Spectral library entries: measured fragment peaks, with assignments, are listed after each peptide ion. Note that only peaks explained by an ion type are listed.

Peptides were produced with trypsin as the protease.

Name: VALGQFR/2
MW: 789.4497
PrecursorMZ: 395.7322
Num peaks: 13
120.081 65 imm F
143.118 74 a2
158.092 21 y1-NH3
171.113 51 b2
175.119 66 y1
299.171 10 internal LGQ
305.161 21 y2-NH3
322.187 20 y2
450.245 8 y3
507.267 79 y4
603.322 8 y5-NH3
620.351 100 y5
691.387 68 y6
ID confidence: 99%

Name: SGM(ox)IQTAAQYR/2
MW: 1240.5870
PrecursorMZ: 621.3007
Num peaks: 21
136.076 24 imm Y
158.092 13 y1-NH3
175.119 62 y1
205.064 8 internal GM(ox)
228.097 11 b3-CH4SO
292.096 100 b3
321.155 11 y2-NH3
338.182 14 y2
372.188 7 internal QTAA
377.185 12 a4
405.181 8 b4
466.243 10 y3
469.242 7 b5-CH4SO
537.277 28 y4
589.301 7 parent-CH4SO²⁺
608.315 39 y5
709.362 85 y6
819.413 15 y7-H2O
820.399 28 y7-NH3
837.420 97 y7
950.503 53 y8
ID confidence: 99%

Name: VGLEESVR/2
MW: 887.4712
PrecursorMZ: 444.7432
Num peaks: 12
129.102 14 a2
157.097 13 b2
158.092 7 y1-NH3
175.119 37 y1
344.191 4 y3-NH3
361.219 18 y3
490.262 43 y4
601.291 10 y5-H2O
619.304 63 y5
732.388 24 y6
771.395 4 y7-H2O
789.409 100 y7
ID confidence: 99%

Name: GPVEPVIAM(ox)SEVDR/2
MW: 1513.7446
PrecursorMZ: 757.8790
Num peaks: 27
127.087 46 a2
155.081 94 b2
169.133 38 internal PV-CO
175.119 39 y1
197.128 24 internal PV
201.124 4 internal VE-CO
226.155 35 a3
229.118 6 internal VE
236.140 16 b3-H2O
254.150 56 b3
310.212 5 internal PVI
326.172 9 internal PVE
355.196 12 a4
383.190 22 b4
412.185 4 y7²⁺
566.785 5 y10²⁺
605.288 11 y5
688.324 8 y6-CH4SO
752.324 7 y6
823.363 19 y7
936.445 17 y8
971.511 7 y9-CH4SO
1035.507 5 y9
1068.567 100 y10-CH4SO
1132.567 37 y10
1197.613 15 y11-CH4SO
1261.607 9 y11
ID confidence: 99%

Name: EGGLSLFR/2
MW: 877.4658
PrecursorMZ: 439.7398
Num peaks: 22
120.081 19 imm F
143.118 14 internal GL-CO
158.092 5 y1-NH3
169.061 18 b2-H2O
171.113 3 internal GL
173.128 6 internal LS-CO
175.119 27 y1
183.113 5 internal LS-H2O
187.071 2 b2
201.123 6 internal LS
244.092 4 b3
258.144 3 internal GLS
305.162 13 y2-NH3
322.187 28 y2
339.166 2 b4-H2O
426.199 5 b5-H2O
435.271 24 y3
504.295 3 y4-H2O
522.304 100 y4
635.387 5 y5
692.409 10 y6
749.432 8 y7
ID confidence: 99%